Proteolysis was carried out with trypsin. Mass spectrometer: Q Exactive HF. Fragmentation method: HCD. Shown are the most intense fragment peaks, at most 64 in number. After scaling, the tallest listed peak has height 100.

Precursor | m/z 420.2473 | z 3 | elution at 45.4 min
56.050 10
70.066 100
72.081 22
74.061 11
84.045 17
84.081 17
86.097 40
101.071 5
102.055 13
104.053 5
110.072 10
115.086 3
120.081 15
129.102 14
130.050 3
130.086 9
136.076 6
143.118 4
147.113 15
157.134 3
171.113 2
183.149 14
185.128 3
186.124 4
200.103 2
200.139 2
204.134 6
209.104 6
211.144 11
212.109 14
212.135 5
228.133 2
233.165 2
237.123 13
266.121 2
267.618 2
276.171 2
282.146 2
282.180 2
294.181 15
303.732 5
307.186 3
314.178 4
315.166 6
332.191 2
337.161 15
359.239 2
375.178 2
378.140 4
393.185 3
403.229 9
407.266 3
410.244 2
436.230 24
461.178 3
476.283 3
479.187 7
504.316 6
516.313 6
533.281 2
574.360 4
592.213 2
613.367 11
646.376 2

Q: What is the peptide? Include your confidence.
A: AHQVPLPLAQGK
How sure: 0.99
Other possibilities: none

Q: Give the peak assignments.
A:
P immonium: 70.066
V immonium: 72.081
y1 2+: 74.061
Q-NH3 immonium: 84.045
K-NH3 immonium: 84.081
L/I immonium: 86.097
Q immonium: 101.071
H immonium: 110.072
y1-H2O: 129.102
y1-NH3: 130.086
y1: 147.113
int. LA-CO: 157.134
int. PL-CO: 183.149
int. LA: 185.128
y2-H2O: 186.124
int. AQ: 200.103
int. QV-CO: 200.139
y2: 204.134
b2: 209.104
int. PL: 211.144
int. QV: 228.133
int. PLA: 282.180
y6 2+: 307.186
y3-NH3: 315.166
y3: 332.191
b3: 337.161
y4: 403.229
int. VPLP: 407.266
b4: 436.230
y5: 516.313
b5: 533.281
y6: 613.367